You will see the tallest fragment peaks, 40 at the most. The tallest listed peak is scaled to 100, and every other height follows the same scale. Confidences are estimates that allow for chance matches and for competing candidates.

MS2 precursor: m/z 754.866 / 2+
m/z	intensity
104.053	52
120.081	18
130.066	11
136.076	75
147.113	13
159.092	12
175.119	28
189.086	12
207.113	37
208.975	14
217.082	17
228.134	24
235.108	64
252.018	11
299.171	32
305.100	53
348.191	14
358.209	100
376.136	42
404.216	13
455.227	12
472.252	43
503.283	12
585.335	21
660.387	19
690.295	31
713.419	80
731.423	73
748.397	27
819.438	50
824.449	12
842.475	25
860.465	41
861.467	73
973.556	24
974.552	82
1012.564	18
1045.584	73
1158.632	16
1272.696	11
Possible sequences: {"[Acetyl]-MMASNLAYINPGGK": "99%"}
Monoisotopic mass: 1507.7163 Da | Intensity explained: 41% | Bonds covered: 8 of 13 | From protein: T-complex protein 1, zeta subunit, putative (Tb11.02.0750, Q386I7) | Residues: 1-14 | Observed mass: 1507.717 Da
Fragment ions: 104.053 imm M, 136.076 imm Y, 147.113 y1, 299.171 int(NLA), 305.100 b2, 348.191 int(LAY), 358.209 y4, 376.136 b3, 455.227 y5-NH3, 472.252 y5, 585.335 y6, 690.295 b6, 748.397 y7, 819.438 y8

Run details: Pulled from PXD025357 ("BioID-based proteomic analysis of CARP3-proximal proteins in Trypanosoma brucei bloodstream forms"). The sample was obtained from Trypanosoma brucei. Sample conditions: material: cells; time: bloodstream form. Digestion enzyme: trypsin. Instrument for these spectra: Q Exactive. The peak lists were processed by MaxQuant, which moves fragments of known charge to their 1+ m/z.